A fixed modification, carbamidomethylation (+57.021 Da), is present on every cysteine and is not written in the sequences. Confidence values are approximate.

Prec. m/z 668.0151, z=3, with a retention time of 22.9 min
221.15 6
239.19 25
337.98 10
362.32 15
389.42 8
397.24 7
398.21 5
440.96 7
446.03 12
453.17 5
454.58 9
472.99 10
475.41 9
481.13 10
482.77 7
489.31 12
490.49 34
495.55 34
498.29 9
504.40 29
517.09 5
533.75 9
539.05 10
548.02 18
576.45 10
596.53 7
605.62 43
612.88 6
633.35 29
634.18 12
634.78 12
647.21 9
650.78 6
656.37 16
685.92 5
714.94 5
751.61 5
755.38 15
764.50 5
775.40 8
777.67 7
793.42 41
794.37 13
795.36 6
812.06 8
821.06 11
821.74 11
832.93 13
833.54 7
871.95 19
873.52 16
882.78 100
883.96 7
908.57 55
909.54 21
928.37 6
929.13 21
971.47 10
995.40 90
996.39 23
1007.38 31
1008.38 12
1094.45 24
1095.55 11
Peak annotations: 221.15 [b_2-H2O], 239.19 [b_2], 362.32 [y_3], 397.24 [y_7^2+], 453.17 [b_4], 475.41 [y_4], 495.55 [b_9-H2O^2+], 498.29 [y_9^2+], 504.40 [b_9^2+], 539.05 [b_10-H2O^2+ or y_10-H2O^2+], 548.02 [y_10^2+ or b_10^2+], 576.45 [y_5], 605.62 [b_11^2+], 633.35 [y_6], 634.18 [y_6 isotope], 755.38 [b_14-H2O^2+], 764.50 [b_14^2+], 793.42 [y_7], 794.37 [y_7 isotope], 812.06 [b_15-H2O^2+], 821.06 [b_15^2+], 832.93 [y_15^2+], 882.78 [y_16^2+], 908.57 [y_8 or b_8], 928.37 [b_17^2+], 995.40 [y_9], 996.39 [y_9 isotope], 1007.38 [b_9], 1008.38 [b_9 isotope], 1094.45 [y_10], 1095.55 [y_10 isotope]
Call: THVDKLTLVSDCGTITNK, 99%
Monoisotopic mass: 2001.0201 Da
Mass error: +1.7 ppm
Matched intensity: 68%
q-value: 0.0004
Precursor neutral mass: 2001.023 Da
Residues whose order the peaks leave open: T1-H2, K5-L8, S10-D11, T16-N17

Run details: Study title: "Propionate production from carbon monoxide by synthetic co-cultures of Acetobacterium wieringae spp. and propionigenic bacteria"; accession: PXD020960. The study covers Acetobacterium wieringae and Anaerotignum neopropionicum DSM 3847. The study asks how a synthetic co-culture of the carboxydotrophic acetogen Acetobacterium wieringae strain JM and the propionigenic Anaerotignum neopropionicum converts carbon monoxide into propionate. Co-cultures grown on CO with acetate were sampled for proteomics at the acetogenic phase (day 4) and at later propionigenic phases (days 11 and 15); gel lanes were cut into slices and measured separately. Conditions of this sample: strain: Acetobacterium wieringae strain JM + Anaerotignum neopropionicum DSM 3847; material: cell pellet; treatment: carbon monoxide with 20 mM acetate; medium: basal medium with 1 mM formate, 0.1 g/L yeast extract, 20 mM acetate, CO/N2/CO2 (50:30:20) headspace; time: day 15; extract: SDS lysate, in-gel trypsin digest; fraction: gel slice 1. The proteins had been digested by trypsin. Acquisition details: instrument LTQ Orbitrap, fragmentation CID. Low-resolution MS/MS; allow 0.5 m/z on fragment masses.